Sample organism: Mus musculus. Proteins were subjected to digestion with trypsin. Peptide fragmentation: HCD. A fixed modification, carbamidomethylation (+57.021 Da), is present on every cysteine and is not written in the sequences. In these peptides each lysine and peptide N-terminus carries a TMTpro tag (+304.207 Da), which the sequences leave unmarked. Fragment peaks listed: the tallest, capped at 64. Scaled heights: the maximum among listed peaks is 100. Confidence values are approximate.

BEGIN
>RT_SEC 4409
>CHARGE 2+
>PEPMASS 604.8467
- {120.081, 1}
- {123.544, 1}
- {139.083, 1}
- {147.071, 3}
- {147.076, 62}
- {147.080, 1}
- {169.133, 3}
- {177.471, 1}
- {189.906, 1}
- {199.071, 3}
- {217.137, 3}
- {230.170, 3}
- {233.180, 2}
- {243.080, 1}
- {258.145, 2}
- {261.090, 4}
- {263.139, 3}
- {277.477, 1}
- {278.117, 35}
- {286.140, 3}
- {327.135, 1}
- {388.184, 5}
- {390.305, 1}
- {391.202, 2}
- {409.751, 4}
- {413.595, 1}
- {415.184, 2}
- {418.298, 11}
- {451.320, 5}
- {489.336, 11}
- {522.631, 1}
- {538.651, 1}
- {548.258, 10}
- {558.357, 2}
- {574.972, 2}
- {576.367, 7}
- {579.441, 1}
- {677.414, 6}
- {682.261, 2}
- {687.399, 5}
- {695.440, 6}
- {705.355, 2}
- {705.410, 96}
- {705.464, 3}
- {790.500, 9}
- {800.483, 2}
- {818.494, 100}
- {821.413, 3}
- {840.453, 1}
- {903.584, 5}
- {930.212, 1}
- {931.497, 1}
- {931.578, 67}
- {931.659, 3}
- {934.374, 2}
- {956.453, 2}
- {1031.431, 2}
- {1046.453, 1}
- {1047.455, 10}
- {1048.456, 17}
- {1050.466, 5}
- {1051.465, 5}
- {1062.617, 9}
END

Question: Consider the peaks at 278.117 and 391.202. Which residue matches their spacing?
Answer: gap=113.085; residue=leucine or isoleucine (L/I); residue mass=113.084

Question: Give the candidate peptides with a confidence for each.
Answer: LASEILMQ
Confidence: confident
Also possible: none

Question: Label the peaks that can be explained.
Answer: y1 at 147.076 | y2-NH3 at 261.090 | y2 at 278.117 | a1 at 390.305 | y3 at 391.202 | b1 at 418.298 | b2 at 489.336 | b3-H2O at 558.357 | b3 at 576.367 | a4 at 677.414 | b4-H2O at 687.399 | b4 at 705.410 | a5 at 790.500 | b5-H2O at 800.483 | b5 at 818.494 | a6 at 903.584 | b6 at 931.578 | b7 at 1062.617

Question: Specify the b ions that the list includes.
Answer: b1, b2, b3, b4, b5, b6 and b7.